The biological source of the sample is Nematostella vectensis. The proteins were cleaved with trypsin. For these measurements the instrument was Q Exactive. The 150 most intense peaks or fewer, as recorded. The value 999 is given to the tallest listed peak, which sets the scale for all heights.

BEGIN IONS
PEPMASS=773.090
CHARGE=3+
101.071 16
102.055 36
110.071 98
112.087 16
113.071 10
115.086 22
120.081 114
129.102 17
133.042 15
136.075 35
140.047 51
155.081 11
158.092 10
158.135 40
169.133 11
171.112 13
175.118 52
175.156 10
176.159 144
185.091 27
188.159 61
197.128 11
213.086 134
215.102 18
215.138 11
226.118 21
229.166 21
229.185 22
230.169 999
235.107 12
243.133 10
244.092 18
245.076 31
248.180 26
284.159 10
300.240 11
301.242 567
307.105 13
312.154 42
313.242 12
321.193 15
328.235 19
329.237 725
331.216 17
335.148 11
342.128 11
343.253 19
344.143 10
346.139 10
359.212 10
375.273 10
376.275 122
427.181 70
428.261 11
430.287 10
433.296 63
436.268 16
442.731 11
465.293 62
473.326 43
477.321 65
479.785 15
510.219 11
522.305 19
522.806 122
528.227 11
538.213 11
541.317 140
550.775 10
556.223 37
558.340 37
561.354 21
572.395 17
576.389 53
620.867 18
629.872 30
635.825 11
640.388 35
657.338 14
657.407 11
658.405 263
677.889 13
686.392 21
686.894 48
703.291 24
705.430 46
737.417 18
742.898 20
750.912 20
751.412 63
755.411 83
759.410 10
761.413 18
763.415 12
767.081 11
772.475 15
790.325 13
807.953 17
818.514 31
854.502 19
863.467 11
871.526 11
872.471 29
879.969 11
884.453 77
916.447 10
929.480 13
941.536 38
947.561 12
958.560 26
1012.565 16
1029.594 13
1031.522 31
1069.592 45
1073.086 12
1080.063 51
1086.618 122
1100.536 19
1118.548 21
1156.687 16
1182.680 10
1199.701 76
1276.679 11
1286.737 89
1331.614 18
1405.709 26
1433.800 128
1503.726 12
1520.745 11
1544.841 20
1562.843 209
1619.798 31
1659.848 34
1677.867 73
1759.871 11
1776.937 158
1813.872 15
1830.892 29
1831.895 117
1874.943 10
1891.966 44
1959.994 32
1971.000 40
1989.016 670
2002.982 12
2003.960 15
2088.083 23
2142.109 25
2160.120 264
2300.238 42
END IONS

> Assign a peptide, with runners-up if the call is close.
(+229.16)-VPDVDEFSLGASGRPQGK(+229.16) (confidence 99%)

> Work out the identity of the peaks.
y1 376.275
y2 433.296
y3 561.354
y4 658.405
y6 871.526
y6²⁺ 436.268
y7 958.560
y7²⁺ 479.785
y8 1029.594
y9 1086.618
y10 1199.701
y11 1286.737
y12 1433.800
y13 1562.843
y14 1677.867
y15 1776.937
y16 1891.966
y17 1989.016
b1 329.237
b3 541.317
b4 640.388
b5 755.411
b6 884.453
b7 1031.522
b8 1118.548
b14 1659.848
y4-NH3²⁺ 321.193
y6-NH3 854.502
y7-NH3 941.536
y8-NH3 1012.565
y9-NH3 1069.592
y10-NH3 1182.680
y13-H2O 1544.841
y15-H2O²⁺ 879.969
y16-NH3 1874.943
y17-H2O 1971.000
b8-H2O 1100.536
a1 301.242
parent-H2O³⁺ 767.081
internal LG 171.112
internal PD-CO 185.091
internal PD 213.086
internal DV 215.102
internal PQ 226.118
internal FS 235.107
internal DE 245.076
internal PDV 312.154
internal VDE 344.143
internal PDVD 427.181
internal PDVDE 556.223
internal PDVDEF 703.291
imm Q 101.071
imm E 102.055
imm R-NH3 112.087
imm F 120.081
whole tag 230.169